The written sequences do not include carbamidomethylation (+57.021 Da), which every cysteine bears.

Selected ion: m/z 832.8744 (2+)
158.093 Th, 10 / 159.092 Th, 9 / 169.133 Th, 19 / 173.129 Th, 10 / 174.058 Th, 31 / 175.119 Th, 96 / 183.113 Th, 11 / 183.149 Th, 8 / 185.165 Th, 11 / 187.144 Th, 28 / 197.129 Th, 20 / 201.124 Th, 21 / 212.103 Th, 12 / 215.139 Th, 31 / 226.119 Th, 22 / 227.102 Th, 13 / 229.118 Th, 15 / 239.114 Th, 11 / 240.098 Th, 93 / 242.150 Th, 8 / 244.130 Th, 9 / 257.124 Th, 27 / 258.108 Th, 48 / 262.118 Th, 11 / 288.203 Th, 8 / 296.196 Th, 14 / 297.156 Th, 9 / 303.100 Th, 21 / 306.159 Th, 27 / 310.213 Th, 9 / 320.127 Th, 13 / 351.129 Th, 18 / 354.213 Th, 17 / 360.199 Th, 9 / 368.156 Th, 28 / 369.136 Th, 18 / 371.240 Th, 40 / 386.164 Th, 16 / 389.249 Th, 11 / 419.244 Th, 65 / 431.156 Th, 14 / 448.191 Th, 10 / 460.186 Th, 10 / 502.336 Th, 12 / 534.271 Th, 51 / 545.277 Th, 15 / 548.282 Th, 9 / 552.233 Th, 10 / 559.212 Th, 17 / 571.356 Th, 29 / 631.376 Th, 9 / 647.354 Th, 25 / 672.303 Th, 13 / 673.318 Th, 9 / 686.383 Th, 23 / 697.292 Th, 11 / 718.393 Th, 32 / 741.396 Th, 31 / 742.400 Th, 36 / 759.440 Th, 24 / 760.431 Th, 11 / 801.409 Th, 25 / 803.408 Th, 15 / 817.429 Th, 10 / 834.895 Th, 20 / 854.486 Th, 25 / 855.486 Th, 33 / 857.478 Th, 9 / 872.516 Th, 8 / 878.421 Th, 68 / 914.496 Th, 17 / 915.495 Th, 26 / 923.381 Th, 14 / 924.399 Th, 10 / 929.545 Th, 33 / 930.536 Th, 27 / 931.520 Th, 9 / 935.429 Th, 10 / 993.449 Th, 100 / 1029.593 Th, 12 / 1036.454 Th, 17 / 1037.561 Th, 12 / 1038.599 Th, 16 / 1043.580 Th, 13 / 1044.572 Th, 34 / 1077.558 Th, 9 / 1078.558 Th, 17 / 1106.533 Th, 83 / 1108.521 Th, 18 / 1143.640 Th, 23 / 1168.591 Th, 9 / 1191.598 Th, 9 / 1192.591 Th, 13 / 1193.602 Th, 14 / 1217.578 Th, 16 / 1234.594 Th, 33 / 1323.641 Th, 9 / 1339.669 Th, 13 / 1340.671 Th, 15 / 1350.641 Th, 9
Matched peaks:
175.12,y1+
306.16,y2+
419.24,y3+
534.27,y4+
647.35,y5+
718.39,y6+
878.42,y7+
993.45,y8+
1106.53,y9+
1234.59,y10+
174.06,b1+
303.10,b2+
431.16,b3+
559.21,b4+
672.30,b5+
158.09,y1-NH3+
1217.58,y10-NH3+
673.32,y11-NH3++
368.16,internal EQQ-H2O
386.16,internal EQQ
460.19,internal LDCA
Match: (+42.01)-MEQQLDCALDLMR, probability 0.99
Elemental formula: C67H113N19O24S3 | Calculated mass: 1663.7368 Da | Bonds covered: 12 of 12 | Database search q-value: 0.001 | Observed mass: 1663.734 Da

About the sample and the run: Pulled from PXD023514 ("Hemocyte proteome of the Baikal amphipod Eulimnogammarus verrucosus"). Experimental condition: organism: Eulimnogammarus verrucosus; material: hemocytes. Enzyme: trypsin. Instrument of acquisition: Q Exactive.